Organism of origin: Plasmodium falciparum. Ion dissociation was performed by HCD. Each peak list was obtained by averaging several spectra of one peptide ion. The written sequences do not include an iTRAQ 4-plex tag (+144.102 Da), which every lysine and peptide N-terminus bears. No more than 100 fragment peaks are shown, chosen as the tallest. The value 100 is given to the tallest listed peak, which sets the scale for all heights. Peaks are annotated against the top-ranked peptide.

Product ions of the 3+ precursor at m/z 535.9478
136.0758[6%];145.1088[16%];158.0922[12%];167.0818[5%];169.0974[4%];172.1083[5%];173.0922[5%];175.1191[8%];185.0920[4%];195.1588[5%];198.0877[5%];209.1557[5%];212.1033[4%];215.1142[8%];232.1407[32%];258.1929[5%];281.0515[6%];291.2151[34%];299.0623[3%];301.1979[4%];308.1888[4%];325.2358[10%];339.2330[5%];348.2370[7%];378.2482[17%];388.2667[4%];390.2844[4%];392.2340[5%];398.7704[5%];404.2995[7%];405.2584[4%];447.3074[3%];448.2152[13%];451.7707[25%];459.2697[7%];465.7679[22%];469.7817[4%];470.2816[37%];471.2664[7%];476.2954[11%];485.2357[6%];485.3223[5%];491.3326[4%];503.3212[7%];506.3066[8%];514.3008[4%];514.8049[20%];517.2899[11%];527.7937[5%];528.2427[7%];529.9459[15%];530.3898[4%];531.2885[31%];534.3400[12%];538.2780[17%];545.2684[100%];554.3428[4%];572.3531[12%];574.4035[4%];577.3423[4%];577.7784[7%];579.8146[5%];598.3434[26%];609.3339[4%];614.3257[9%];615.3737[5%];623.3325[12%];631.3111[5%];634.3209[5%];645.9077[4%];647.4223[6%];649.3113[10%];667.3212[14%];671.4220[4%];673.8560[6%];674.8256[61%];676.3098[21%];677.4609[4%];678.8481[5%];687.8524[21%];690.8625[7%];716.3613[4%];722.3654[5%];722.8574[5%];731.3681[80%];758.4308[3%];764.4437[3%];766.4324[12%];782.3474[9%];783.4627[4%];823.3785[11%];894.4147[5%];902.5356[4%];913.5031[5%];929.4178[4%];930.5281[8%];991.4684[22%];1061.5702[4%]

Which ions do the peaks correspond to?
175.1191 (y1); 232.1407 (y2); 448.2152 (y4); 545.2684 (y5); 676.3098 (y6); 823.3785 (y7); 894.4147 (y8); 991.4684 (y9); 631.3111 (y11++); 674.8256 (y12++); 258.1929 (b1); 459.2697 (b3); 615.3737 (b4); 308.1888 (b4++); 783.4627 (b6); 392.2340 (b6++); 930.5281 (b7); 465.7679 (b7++); 1061.5702 (b8); 531.2885 (b8++); 579.8146 (b9++); 623.3325 (b10++); 687.8524 (b11++); 716.3613 (b12++); 158.0922 (y1-NH3); 215.1142 (y2-NH3); 528.2427 (y5-NH3); 598.3434 (b4-NH3); 766.4324 (b6-NH3); 913.5031 (b7-NH3); 614.3257 (b10-H2O++); 678.8481 (b11-H2O++); 902.5356 (a7); 529.9459 (p-H2O+++); 167.0818 (int(PS-H2O)); 169.0974 (int(PA)); 185.0920 (int(PS)); 145.1088 (cleaved tag)

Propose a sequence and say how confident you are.
LSNRPAFMPSEGR
Certainty: 99%